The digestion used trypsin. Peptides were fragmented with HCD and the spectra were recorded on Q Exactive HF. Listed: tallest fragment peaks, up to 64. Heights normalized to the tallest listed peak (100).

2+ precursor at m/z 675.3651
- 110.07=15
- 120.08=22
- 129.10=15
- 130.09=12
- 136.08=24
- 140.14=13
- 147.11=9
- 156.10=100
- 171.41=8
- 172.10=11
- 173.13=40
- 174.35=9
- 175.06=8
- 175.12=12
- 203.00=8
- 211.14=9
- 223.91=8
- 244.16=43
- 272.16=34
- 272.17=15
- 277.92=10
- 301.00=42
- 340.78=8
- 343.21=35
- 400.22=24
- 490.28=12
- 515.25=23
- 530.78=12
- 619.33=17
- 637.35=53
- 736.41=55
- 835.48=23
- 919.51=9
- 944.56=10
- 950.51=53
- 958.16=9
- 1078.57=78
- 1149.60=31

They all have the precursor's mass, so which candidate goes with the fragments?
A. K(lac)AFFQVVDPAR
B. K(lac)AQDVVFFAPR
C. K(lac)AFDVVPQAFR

B

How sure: 0.90
What each peak is: y6+ (736.41), y5+ (637.35), y8+ (950.51), a2+ (244.16), a1+ (173.13), y3+ (343.21), b2+ (272.16), y10+ (1149.60), b3+ (400.22), y7+ (835.48), b4+ (515.25), imm F (120.08), y2+ (272.17), y1+ (175.12), b9-H2O++ (530.78), y4+ (490.28)